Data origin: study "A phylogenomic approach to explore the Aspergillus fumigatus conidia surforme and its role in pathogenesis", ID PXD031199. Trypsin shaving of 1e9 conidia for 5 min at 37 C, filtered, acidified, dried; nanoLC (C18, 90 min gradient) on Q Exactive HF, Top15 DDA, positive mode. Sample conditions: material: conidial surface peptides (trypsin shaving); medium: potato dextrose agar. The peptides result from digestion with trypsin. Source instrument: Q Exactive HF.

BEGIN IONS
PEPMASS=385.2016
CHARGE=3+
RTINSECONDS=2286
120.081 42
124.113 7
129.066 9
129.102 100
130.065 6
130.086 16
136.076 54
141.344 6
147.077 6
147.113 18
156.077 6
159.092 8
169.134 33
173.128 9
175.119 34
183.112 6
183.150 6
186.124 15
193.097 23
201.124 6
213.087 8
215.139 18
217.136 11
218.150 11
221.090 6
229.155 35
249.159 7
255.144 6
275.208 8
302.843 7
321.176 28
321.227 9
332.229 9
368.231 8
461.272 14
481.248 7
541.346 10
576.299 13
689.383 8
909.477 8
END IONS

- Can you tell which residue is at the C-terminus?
  Residue: lysine (K).

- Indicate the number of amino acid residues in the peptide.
  10 residues.

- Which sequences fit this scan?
  #1 IMGYIDEGKK | 99%

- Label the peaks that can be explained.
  [(147.113, "y1+"), (275.208, "y2+"), (332.229, "y3+"), (461.272, "y4+"), (576.299, "y5+"), (689.383, "y6+"), (909.477, "y8+"), (129.102, "y1-H2O+"), (130.086, "y1-NH3+"), (217.136, "a2+"), (136.076, "imm Y")]

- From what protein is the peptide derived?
  aldehyde dehydrogenase (NAD(+)) (IFM53868_04203, A0ABQ1AME7, Aspergillus udagawae), residues 348 to 357; it is shared, with other genes numbering 4.

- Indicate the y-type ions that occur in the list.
  y1, y2, y3, y4, y5, y6 and y8.

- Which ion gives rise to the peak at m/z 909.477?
  m/z 909.477 is due to y8+, that is, the last 8 residues (GYIDEGKK), charge 1+.

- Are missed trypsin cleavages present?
  1, after K9.